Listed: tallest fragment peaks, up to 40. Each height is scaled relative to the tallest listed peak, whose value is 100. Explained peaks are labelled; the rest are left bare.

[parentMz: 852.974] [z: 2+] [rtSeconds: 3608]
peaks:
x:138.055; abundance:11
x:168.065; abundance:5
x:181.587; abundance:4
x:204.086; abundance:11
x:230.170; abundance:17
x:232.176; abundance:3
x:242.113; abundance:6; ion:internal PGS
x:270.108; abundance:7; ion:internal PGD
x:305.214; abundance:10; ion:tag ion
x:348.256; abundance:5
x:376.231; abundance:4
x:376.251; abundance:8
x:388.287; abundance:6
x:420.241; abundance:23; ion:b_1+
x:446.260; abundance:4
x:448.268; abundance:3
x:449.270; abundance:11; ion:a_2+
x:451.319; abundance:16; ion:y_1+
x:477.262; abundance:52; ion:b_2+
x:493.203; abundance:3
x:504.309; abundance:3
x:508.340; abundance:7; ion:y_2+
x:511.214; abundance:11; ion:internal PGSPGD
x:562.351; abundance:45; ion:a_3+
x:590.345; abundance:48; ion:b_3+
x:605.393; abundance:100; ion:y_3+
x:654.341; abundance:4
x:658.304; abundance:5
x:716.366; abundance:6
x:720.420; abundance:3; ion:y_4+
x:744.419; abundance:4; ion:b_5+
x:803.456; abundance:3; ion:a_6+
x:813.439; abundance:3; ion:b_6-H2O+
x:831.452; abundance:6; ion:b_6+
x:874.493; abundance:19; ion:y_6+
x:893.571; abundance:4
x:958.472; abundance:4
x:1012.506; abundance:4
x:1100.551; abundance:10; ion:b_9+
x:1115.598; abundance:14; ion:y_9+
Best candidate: [+304.2071]-DGIPGSPGDPGK[+304.2071] (very high)
Modified residues: a TMTpro tag on the N-terminus and a TMTpro tag on K12
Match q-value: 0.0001
Protein: Collagen alpha-3(VI) chain (Col6a3, E9PWQ3)
Organism: Mus musculus
Observed mass: 1703.933 Da
Residues the ladder does not order: P4-G5, P7-G8

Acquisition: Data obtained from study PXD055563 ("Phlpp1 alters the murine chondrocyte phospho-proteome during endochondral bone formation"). Sample species: Mus musculus. Sample conditions: material: chondrocytes; extract: total protein (unenriched); fraction: 10. enzyme=trypsin. The peptides were measured on Orbitrap Fusion Lumos.